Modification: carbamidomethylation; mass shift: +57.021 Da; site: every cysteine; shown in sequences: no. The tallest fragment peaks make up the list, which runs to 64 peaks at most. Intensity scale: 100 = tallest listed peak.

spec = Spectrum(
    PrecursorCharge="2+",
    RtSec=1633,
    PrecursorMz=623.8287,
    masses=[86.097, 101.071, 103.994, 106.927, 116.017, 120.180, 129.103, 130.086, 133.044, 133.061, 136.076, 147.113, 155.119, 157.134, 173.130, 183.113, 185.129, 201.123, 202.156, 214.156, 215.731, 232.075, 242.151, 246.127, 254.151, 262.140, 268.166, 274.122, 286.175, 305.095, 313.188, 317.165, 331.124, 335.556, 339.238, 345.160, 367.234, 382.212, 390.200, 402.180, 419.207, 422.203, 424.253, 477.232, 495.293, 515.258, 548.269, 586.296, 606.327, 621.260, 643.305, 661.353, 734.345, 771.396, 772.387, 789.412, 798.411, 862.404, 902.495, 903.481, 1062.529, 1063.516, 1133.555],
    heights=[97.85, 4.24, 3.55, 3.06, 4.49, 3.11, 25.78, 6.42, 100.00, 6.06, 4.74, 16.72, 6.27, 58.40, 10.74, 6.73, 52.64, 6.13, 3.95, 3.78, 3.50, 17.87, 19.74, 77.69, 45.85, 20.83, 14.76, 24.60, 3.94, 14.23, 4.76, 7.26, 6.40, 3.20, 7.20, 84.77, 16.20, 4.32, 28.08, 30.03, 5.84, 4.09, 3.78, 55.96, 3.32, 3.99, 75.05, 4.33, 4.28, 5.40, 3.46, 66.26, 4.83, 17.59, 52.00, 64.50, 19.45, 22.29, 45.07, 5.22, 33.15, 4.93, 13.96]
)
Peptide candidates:
1. LACIQLASGADK (prob. 99%)
Mods: only the fixed ones
Matched intensity: 81%
Protein: CN hydrolase domain-containing protein (SMACR_06607, A0A8S8ZK34)
Position in protein: 67-78
Protein's organism: Sordaria macrospora
Residues whose order the peaks leave open: G9-A10
Identified fragments:
86.097: imm. L/I
101.071: imm. Q
129.103: y_1-H2O+
130.086: y_1-NH3+
133.044: imm. C(cam)
147.113: y_1+
157.134: a_2+
185.129: b_2+
214.156: internal-IQ-CO
232.075: internal-AC
242.151: internal-IQ
246.127: internal-CI-CO
262.140: y_2+
274.122: internal-CI
313.188: internal-QLA
317.165: a_3+
331.124: internal-SGAD
345.160: b_3+
390.200: y_4+
402.180: internal-CIQ
477.232: y_5+
548.269: y_6+
661.353: y_7+
771.396: y_8-H2O+
772.387: y_8-NH3+
789.412: y_8+
902.495: y_9+
1062.529: y_10+
1133.555: y_11+

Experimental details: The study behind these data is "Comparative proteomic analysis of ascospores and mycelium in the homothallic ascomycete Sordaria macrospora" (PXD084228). The sample was obtained from Sordaria macrospora. Experimental condition: genotype: wild type; medium: SWG medium. The peptides result from digestion with trypsin. Mass spectrometer: Q Exactive HF. Fragmentation method: HCD.